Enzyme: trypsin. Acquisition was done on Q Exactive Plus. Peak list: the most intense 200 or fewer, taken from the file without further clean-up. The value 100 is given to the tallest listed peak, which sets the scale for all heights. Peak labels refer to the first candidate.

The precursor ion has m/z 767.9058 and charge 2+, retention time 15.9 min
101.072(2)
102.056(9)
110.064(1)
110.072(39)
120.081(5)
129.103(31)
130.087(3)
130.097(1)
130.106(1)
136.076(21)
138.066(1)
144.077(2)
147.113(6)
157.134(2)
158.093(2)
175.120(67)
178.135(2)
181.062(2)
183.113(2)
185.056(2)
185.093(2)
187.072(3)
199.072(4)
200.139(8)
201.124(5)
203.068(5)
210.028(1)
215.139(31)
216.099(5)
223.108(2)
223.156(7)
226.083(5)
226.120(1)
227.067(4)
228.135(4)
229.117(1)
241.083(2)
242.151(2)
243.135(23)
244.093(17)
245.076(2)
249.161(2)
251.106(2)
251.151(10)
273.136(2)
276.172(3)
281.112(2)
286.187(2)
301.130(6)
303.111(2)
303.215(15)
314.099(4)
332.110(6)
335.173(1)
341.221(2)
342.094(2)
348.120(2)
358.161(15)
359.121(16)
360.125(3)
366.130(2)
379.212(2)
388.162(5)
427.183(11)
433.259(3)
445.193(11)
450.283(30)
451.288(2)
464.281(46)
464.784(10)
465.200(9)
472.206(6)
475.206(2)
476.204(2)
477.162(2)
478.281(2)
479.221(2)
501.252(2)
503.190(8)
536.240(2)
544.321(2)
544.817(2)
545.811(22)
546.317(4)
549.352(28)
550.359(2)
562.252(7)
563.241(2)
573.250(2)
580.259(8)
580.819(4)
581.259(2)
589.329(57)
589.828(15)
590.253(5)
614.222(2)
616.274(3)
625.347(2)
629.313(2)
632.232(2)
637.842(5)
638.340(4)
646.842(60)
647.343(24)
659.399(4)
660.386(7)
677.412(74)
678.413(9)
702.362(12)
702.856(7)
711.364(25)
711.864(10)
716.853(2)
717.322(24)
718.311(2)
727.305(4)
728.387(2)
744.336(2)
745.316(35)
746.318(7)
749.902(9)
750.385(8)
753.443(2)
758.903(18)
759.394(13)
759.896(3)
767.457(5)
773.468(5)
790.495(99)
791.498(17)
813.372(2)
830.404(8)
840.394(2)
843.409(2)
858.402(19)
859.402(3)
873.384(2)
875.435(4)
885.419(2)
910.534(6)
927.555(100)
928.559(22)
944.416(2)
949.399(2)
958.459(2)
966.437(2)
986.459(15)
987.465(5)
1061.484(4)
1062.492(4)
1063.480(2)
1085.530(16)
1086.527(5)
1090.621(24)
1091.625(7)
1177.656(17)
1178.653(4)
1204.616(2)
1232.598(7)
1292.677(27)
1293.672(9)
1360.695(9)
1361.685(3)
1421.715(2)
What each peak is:
175.12: y1 +R
303.22: y2 +K
450.28: y3 +F
549.35: y4 +V
677.41: y5 +Q
790.50: y6 +L
927.56: y7 +H
464.28: y7 2+
1090.62: y8 +Y
545.81: y8 2+
1177.66: y9 +S
589.33: y9 2+
1292.68: y10 +D
646.84: y10 2+
1421.72: y11 +E
711.36: y11 2+
243.14: b2 +LE
358.16: b3 +D
445.19: b4 +S
745.32: b6 +YH
858.40: b7 +L
986.46: b8 +Q
1085.53: b9 +V
1232.60: b10 +F
1360.70: b11 +K
158.09: y1-NH3
286.19: y2-NH3
433.26: y3-NH3
660.39: y5-NH3
773.47: y6-NH3
910.53: y7-NH3
580.82: y9-NH3 2+
637.84: y10-H2O 2+
702.36: y11-H2O 2+
702.86: y11-NH3 2+
427.18: b4-H2O
727.31: b6-H2O
840.39: b7-H2O
215.14: a2
717.32: a6
830.40: a7
958.46: a8
758.90: prec-H2O 2+
759.39: prec-NH3 2+
185.06: DS-H2O internal
200.14: QV-CO internal
203.07: DS internal
223.16: HL-CO internal
227.07: ED-H2O internal
228.14: QV internal
242.15: LQ internal
245.08: ED internal
251.15: HL internal
273.14: YH-CO internal
276.17: FK internal
301.13: YH internal
314.10: EDS-H2O internal
332.11: EDS internal
341.22: LQV internal
348.12: DSY-H2O internal
366.13: DSY internal
379.21: HLQ internal
388.16: SYH internal
478.28: HLQV internal
503.19: DSYH internal
101.07: immonium Q
102.06: immonium E
110.07: immonium H
120.08: immonium F
136.08: immonium Y
451.29: y3 isotope
464.78: y7 2+ isotope
546.32: y8 2+ isotope
550.36: y4 isotope
589.83: y9 2+ isotope
638.34: y10-H2O 2+ isotope
647.34: y10 2+ isotope
678.41: y5 isotope
711.86: y11 2+ isotope
746.32: b6 isotope
759.90: prec-NH3 2+ isotope
791.50: y6 isotope
859.40: b7 isotope
928.56: y7 isotope
987.47: b8 isotope
1086.53: b9 isotope
1091.63: y8 isotope
1178.65: y9 isotope
1293.67: y10 isotope
Rank 1: LEDSYHLQVFKR
Probability correct: 0.99
Other possibilities: none in contention
Chemical formula: C70H107N19O20; Backbone bonds with an ion: 11 of 11